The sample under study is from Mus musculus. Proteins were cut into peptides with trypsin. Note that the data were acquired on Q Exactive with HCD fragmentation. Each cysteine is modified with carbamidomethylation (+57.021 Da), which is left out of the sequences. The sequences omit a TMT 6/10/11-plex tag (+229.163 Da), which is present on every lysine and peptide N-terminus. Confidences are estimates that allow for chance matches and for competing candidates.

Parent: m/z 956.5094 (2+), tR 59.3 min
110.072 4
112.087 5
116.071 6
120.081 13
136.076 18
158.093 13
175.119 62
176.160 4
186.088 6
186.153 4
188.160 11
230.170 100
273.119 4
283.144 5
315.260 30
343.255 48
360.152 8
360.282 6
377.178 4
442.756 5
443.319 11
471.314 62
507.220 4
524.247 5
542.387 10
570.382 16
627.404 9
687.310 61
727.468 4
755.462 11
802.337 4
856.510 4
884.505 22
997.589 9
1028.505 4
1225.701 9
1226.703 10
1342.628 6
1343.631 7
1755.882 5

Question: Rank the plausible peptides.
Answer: {"LQVGQELIDYFSDR": "firm"}

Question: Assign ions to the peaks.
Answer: 112.087: imm R-NH3 | 120.081: imm F | 136.076: imm Y | 158.093: y1-NH3 | 175.119: y1 | 186.088: int GQ | 230.170: cleaved tag | 273.119: y2-NH3 | 315.260: a1 | 343.255: b1 | 360.152: y3-NH3 | 377.178: y3 | 443.319: a2 | 471.314: b2 | 507.220: y4-NH3 | 524.247: y4 | 542.387: a3 | 570.382: b3 | 627.404: b4 | 687.310: y5 | 727.468: a5 | 755.462: b5 | 802.337: y6 | 856.510: a6 | 884.505: b6 | 997.589: b7 | 1028.505: y8 | 1225.701: b9 | 1226.703: b9 iso1 | 1342.628: y11 | 1343.631: y11 iso1

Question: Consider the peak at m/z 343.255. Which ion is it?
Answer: The peak at m/z 343.255 comes from b1, that is, the first residue (L), charge 1+.

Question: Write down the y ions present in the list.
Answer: y1, y3, y4, y5, y6, y8 and y11.

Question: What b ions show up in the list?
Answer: b1, b2, b3, b4, b5, b6, b7 and b9.

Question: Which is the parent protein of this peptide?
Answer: CLIP-associating protein 1 (Clasp1, Q80TV8), residues 21 to 34.